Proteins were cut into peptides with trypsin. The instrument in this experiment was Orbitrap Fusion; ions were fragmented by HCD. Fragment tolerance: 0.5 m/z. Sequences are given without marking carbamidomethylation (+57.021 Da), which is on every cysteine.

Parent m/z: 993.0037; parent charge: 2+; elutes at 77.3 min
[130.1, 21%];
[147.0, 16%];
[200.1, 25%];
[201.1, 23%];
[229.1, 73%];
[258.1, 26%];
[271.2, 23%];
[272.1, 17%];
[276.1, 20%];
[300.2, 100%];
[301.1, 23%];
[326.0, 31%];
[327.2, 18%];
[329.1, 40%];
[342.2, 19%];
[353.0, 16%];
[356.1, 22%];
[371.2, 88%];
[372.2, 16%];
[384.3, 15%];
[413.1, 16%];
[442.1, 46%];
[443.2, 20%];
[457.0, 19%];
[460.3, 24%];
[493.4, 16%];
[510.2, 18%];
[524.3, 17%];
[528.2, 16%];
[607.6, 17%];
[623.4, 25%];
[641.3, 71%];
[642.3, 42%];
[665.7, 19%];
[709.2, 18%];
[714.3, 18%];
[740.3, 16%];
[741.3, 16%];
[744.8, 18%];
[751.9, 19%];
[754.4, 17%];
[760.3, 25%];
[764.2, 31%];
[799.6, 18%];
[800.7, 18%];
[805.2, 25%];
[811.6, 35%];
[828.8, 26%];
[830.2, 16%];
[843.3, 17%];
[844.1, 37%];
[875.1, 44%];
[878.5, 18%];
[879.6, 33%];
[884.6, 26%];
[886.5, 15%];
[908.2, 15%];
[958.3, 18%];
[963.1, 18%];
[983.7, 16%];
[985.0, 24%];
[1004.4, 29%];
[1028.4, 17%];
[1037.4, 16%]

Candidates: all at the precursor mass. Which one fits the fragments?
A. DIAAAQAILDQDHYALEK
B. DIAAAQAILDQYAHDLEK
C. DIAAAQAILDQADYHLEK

A fits best. In terms of matched b and y ions, the counts are 14 for A, 12 for B and 11 for C.

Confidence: 0.99
Peak assignments: 300.2: b3, 371.2: b4, 229.1: b2, 641.3: b7, 442.1: b5, 258.1: y2-H2O, 623.4: y5 or b7-H2O, 760.3: y6, 460.3: y4, 130.1: y1-NH3, 276.1: y2, 754.4: b8, 147.0: y1